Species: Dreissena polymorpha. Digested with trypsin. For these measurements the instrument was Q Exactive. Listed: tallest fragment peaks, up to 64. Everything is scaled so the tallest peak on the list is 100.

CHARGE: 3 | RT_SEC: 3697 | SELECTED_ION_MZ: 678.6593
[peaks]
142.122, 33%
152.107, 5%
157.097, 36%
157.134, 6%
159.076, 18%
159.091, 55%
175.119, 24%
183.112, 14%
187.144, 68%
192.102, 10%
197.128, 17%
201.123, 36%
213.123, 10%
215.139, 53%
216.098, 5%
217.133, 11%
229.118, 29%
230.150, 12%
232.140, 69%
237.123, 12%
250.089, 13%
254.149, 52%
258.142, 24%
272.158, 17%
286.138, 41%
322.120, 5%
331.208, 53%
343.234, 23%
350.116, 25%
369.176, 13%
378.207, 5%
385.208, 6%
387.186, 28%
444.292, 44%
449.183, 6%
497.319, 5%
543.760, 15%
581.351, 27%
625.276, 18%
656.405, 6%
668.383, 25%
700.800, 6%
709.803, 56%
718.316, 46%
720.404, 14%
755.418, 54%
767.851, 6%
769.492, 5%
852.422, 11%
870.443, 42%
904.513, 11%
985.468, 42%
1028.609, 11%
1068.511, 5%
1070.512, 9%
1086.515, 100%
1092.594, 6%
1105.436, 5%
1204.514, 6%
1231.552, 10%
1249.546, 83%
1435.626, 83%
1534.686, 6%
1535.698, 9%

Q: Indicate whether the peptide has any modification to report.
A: Yes, the peptide has dioxidation on M8.

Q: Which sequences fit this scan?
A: {"ITGVEVWM(diox)TDDSSHLVGR": "highly likely, 90%"}

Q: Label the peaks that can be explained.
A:
y1	175.12
y2	232.14
y3	331.21
y4	444.29
y5	581.35
y6	668.38
y7	755.42
y7 2+	378.21
y8	870.44
y9	985.47
y10	1086.52
y10 2+	543.76
y11	1249.55
y11 2+	625.28
y12	1435.63
y12 2+	718.32
y13	1534.69
y13 2+	767.85
b2	215.14
b3	272.16
y10-H2O	1068.51
y12-NH3 2+	709.80
b2-H2O	197.13
b3-H2O	254.15
a2	187.14
int(GV)	157.10
int(TG)	159.08
int(VE-CO)	201.12
int(VE)	229.12
int(TGV)	258.14
int(GVE)	286.14
int(WM(diox)-CO)	322.12
int(WM(diox))	350.12
int(GVEV)	385.21
int(TGVE)	387.19
int(VWM(diox))	449.18
imm(W)	159.09
y13 M+1	1535.70

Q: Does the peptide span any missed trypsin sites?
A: No site was missed.

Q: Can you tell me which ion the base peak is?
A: The ion at m/z 1086.515 is y10, corresponding to the last 10 residues (TDDSSHLVGR), charge 1+.

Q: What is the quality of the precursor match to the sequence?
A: Theoretical m/z 678.6581; mass error +1.8 ppm.

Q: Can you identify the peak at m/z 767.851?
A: The identity of the m/z 767.851 peak is y13 2+: the last 13 residues (VWMTDDSSHLVGR), charge 2+.